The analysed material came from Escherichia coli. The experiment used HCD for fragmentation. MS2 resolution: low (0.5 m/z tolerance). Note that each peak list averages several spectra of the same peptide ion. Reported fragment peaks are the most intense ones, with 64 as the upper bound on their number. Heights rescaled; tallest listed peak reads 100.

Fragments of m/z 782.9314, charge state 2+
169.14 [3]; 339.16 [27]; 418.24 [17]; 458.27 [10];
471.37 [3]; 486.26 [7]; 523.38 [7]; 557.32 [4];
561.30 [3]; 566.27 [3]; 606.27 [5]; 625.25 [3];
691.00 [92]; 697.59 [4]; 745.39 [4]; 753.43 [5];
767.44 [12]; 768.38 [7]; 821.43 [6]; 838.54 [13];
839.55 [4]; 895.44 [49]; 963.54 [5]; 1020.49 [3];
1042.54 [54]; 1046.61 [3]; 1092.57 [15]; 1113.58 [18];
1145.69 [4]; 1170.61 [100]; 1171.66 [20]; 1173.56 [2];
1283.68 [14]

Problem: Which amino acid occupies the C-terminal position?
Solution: That is lysine (K).

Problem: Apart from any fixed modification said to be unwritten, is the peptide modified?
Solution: None.

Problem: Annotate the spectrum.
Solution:
418.24  y4
767.44  y7 +MAF
838.54  y8 +A
895.44  y9 +G
1042.54  y10 +F
1113.58  y11 +A
557.32  y11++
1170.61  y12 +G
1283.68  y13 +I
691.00  y14++ +P
523.38  b6
821.43  y8-NH3
768.38  y7 isotope
839.55  y8 isotope
1171.66  y12 isotope

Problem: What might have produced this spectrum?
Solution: LAPIGAFGAMAFTIGK
How sure: 99%

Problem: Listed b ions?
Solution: b6.

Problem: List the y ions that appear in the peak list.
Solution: y4, y7, y8, y9, y10, y11, y12, y13 and y14.